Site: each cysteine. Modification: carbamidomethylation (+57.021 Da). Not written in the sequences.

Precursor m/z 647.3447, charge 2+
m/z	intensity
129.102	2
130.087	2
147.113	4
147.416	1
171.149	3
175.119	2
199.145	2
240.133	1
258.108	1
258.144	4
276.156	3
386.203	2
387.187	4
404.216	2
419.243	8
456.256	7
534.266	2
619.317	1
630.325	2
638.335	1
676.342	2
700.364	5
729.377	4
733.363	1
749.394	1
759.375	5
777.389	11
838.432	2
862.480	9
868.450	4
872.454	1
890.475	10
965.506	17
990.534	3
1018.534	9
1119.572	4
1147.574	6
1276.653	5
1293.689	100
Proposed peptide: RIADYGTIQEK
Estimated probability: 99%
Calculated monoisotopic mass: 1292.6725 Da; Mass error: +1.8 ppm; Cleavages seen: 7 of 10; Organism: Trichoplusia ni; Neutral mass: 1292.675 Da
Fragment annotation: y1-H2O (129.102) | y1-NH3 (130.087) | y1 (147.113) | y2-H2O (258.144) | y2 (276.156) | y3-H2O (386.203) | y3-NH3 (387.187) | y3 (404.216) | b4 (456.256) | b5 (619.317) | prec-H2O^2 (638.335) | b6 (676.342) | a7 (749.394) | b7-H2O (759.375) | b7 (777.389) | y7 (838.432) | a8 (862.480) | b8 (890.475) | a9 (990.534) | b9 (1018.534) | y10-H2O (1119.572) | b10 (1147.574) | prec (1293.689)

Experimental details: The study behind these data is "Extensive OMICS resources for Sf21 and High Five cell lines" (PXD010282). The study covers Spodoptera frugiperda and Trichoplusia ni. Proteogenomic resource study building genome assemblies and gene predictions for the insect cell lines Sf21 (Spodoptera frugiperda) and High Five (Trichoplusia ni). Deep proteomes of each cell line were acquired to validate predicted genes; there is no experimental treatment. Recorded for this sample: strain: High Five; material: cells; extract: tryptic peptides, high pH reversed-phase prefractionated; method: MaxQuant Andromeda peak list, HCD FTMS. Protease for the digest: trypsin. Multiply charged fragments may be listed at their singly charged m/z, since the data were charge-deconvoluted.